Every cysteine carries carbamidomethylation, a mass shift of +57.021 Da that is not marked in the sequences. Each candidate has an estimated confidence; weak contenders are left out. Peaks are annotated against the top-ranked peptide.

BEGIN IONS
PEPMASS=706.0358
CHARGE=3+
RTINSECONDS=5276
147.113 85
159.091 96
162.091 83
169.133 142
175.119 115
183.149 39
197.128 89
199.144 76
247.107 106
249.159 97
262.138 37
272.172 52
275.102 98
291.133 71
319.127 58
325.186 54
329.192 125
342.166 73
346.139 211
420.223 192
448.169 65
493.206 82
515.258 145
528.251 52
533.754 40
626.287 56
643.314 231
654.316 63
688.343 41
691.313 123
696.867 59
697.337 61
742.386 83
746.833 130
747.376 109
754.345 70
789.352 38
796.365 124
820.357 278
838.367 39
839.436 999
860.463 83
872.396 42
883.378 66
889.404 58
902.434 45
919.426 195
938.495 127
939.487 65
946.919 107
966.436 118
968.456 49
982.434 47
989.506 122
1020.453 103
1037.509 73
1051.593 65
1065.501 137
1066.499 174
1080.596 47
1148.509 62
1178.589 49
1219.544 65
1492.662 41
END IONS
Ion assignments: 175.119 = y1 | 329.192 = y3 | 515.258 = y5 | 643.314 = y6 | 742.386 = y7 | 839.436 = y8 | 420.223 = y8++ | 938.495 = y9 | 1051.593 = y10 | 838.367 = b8 | 966.436 = b10 | 1065.501 = b11 | 1178.589 = b12 | 626.287 = y6-NH3 | 820.357 = b8-H2O | 249.159 = a2 | 1037.509 = a11 | 169.133 = int(VP-CO) | 197.128 = int(VP) | 325.186 = int(PVQ) | 1066.499 = b11 iso1
Suggested sequence: YLGGSSCIAGVLVPVQGEPGR
Probability correct: 0.99
Modified residues: only the fixed ones
Elemental formula: C92H150N26O29S
Monoisotopic mass: 2115.0783 Da
Precursor mass error: +3.4 ppm
Intensity explained: 50%
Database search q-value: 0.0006
Source protein: Epiplakin (Eppk1, Q8R0W0)
Measured neutral mass: 2115.086 Da
Order not shown by the fragments: Y1-I8, A9-G10, G17-E18, P19-G20

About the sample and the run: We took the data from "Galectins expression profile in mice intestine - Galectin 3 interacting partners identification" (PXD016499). This one is from Mus musculus. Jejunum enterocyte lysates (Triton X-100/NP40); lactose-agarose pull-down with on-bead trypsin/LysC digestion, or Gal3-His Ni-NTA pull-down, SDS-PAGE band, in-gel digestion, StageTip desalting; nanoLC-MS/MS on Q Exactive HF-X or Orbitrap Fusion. Sample conditions: strain: C57BL/6; material: jejunum enterocytes. Protein digestion was performed with trypsin. Method used for fragmentation: HCD.